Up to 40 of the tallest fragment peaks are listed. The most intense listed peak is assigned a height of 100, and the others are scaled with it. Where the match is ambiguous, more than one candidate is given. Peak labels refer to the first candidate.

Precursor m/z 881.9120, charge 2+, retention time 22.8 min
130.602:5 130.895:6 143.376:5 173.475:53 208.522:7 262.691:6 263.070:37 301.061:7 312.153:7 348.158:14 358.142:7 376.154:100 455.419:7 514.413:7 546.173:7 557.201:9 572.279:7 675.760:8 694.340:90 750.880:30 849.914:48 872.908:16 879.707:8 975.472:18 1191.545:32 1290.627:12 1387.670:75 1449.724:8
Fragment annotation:
| m/z | ion |
|---|---|
| 975.472 | y9+ |
| 1191.545 | y11+ +SE |
| 1290.627 | y12+ +V |
| 1387.670 | y13+ +P |
| 694.340 | y13++ |
| 750.880 | y14++ +I |
| 263.070 | b2+ +M[Oxidation]D |
| 376.154 | b3+ +I |
| 572.279 | b5+ +PV |
| 358.142 | b3-H2O+ |
| 348.158 | a3+ |
| 849.914 | parent-CH4SO++ |
| 872.908 | parent-H2O++ |
Interpretation: M[Oxidation]DIPVSEEEAKENAGK - 0.90
Modifications: oxidation on M1 | Chemical formula: C72H119N19O30S | Explained intensity: 76% | Bond coverage: 5 of 15 | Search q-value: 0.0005 | Taxon: Schizosaccharomyces japonicus | Precursor neutral mass: 1761.809 Da

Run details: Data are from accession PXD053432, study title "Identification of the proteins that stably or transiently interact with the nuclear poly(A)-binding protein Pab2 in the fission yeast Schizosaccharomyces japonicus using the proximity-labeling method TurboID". Sample: Schizosaccharomyces japonicus. Conditions of this sample: material: vegetative cells; genotype: parental strain (untagged); treatment: no bait (parental control); extract: streptavidin enrichment of biotinylated proteins. Protease for the digest: trypsin. Run on Orbitrap Fusion, fragmented with HCD.